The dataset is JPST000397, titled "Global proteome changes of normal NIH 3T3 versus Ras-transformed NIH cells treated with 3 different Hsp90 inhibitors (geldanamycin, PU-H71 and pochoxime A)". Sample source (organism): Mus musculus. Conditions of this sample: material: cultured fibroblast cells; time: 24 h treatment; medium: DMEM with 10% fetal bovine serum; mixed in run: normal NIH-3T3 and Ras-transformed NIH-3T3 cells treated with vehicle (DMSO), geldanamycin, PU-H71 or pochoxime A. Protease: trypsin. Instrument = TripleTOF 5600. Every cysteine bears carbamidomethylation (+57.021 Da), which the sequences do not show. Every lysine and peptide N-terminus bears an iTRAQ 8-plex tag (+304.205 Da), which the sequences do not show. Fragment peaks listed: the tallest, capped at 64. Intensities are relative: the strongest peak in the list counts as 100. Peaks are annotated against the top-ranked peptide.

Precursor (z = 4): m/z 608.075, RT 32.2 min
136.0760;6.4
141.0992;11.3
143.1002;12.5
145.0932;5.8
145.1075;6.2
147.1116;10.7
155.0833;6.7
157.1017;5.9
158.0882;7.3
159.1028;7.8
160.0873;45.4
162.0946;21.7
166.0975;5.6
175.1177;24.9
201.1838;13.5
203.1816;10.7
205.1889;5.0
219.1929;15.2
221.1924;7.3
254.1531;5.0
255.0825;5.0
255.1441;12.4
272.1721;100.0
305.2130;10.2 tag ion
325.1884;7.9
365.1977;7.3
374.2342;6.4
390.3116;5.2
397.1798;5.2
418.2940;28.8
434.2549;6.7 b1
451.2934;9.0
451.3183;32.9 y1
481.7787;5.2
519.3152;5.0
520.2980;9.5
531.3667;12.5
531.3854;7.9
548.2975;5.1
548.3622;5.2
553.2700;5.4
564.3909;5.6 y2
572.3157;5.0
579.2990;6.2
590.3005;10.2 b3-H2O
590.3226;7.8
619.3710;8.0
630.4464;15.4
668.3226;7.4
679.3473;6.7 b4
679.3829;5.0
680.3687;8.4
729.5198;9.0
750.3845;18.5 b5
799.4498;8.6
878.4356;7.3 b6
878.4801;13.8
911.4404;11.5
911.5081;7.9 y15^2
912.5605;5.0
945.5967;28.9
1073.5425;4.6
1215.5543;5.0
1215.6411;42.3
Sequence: ESSAAQPGVAFSVDNTIK
P(correct): 0.90
Alternative assignments: n/a
Modified residues: only the fixed ones; Formula: C92[13C]14H173N27[15N]2O35; Theoretical neutral mass: 2428.3059 Da; Explained intensity: 14%; Cleavages seen: 7 of 17; Protein match: Leucine-rich repeat protein SHOC-2 (Shoc2, O88520); Position in protein: 56-73; Order not shown by the fragments: P7-T16